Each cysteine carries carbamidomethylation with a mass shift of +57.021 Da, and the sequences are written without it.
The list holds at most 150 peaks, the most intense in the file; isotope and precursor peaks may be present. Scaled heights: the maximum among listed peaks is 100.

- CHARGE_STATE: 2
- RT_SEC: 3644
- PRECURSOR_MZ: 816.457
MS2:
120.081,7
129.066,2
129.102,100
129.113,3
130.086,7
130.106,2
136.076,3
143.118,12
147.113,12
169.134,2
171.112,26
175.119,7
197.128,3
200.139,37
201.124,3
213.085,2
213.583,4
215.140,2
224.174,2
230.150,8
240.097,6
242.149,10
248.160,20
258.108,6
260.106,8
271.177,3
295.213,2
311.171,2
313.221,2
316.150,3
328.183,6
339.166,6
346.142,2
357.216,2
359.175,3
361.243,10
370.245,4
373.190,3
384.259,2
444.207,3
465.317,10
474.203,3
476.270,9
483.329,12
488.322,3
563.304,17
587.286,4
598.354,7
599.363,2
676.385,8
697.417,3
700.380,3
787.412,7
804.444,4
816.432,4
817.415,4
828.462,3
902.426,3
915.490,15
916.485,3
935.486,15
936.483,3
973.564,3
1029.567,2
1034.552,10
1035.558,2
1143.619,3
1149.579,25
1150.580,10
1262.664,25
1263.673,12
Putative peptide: VAAKLDVMQISDITK
Probability correct: 0.99
Calculated mass: 1630.8964 Da; From protein: Electron transfer flavoprotein subunit alpha (SAMN04488557_3623, A0A1I7NU88); Location: 102-116; Neutral mass: 1630.899 Da; Order not shown by the fragments: V1-A2
Peak labels: 129.102 = y1-H2O | 130.086 = y1-NH3 | 130.106 = y1-H2O M+1 | 143.118 = a2 | 147.113 = y1 | 171.112 = b2 | 197.128 = int(IT-H2O) | 200.139 = int(AK) | 201.124 = int(IS) | 215.140 = int(IT) | 230.150 = y2-H2O | 242.149 = b3 | 248.160 = y2 | 260.106 = int(MQ) | 271.177 = int(AAK) | 313.221 = int(AKL) | 316.150 = int(ISD) | 346.142 = int(DVM) | 359.175 = int(VMQ) | 361.243 = y3 | 370.245 = b4 | 373.190 = int(MQI) | 384.259 = int(AAKL) | 444.207 = int(QISD) | 465.317 = b5-H2O | 474.203 = int(DVMQ) | 476.270 = y4 | 483.329 = b5 | 563.304 = y5 | 598.354 = b6 | 599.363 = b6 M+1 | 676.385 = y6 | 697.417 = b7 | 787.412 = y7-NH3 | 804.444 = y7 | 828.462 = b8 | 935.486 = y8 | 936.483 = y8 M+1 | 1034.552 = y9 | 1035.558 = y9 M+1 | 1149.579 = y10 | 1150.580 = y10 M+1 | 1262.664 = y11 | 1263.673 = y11 M+1

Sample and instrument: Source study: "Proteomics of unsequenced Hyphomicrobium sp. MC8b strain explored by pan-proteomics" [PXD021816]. Taxonomy: Hyphomicrobium sp. MC8b. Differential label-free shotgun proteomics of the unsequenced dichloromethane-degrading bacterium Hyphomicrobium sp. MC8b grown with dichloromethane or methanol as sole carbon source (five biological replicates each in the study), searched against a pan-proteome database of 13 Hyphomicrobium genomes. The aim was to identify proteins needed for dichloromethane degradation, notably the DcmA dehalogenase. Protease for the digest: trypsin. The spectra were recorded on Q Exactive HF.